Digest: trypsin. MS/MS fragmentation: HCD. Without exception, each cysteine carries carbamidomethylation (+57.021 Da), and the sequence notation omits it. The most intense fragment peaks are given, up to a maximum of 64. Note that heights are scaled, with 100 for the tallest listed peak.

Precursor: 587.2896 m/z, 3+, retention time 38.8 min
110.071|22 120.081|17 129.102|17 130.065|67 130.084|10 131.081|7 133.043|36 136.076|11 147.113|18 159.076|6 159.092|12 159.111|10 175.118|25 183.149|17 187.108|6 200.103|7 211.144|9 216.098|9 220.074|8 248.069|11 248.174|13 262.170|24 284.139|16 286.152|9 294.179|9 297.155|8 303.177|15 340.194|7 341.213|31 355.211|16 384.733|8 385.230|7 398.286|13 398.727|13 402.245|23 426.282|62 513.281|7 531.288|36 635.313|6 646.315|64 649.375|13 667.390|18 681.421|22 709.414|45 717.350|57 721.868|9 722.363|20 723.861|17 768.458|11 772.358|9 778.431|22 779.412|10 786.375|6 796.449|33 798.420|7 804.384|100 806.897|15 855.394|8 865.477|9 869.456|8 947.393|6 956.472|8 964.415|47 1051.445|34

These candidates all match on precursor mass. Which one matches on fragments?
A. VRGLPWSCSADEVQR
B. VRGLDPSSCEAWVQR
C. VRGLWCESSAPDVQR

Option A, VRGLPWSCSADEVQR. b and y ions with a match: 16 for A, 4 for B and 4 for C.

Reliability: very strong, 99%
Fragment ions:
  804.384 y7
  646.315 y5
  426.282 b4
  717.350 y6
  964.415 y8
  709.414 b6
  133.043 C(cam) immonium
  531.288 y4
  1051.445 y9
  796.449 b7
  175.118 y1
  262.170 b5 2+
  402.245 y3
  681.421 a6
  778.431 b7-H2O
  183.149 internal LP-CO
  120.081 b2-NH3 2+
  284.139 internal PW
  355.211 b6 2+
  303.177 y2
  398.727 b7 2+
  398.286 a4
  159.092 W immonium
  248.069 internal SC
  779.412 b7-NH3
  211.144 internal LP
  286.152 y2-NH3
  220.074 internal SC-CO
  956.472 b8
  131.081 internal SA-CO
  513.281 y4-H2O
  947.393 y8-NH3
  786.375 y7-H2O
  159.076 internal SA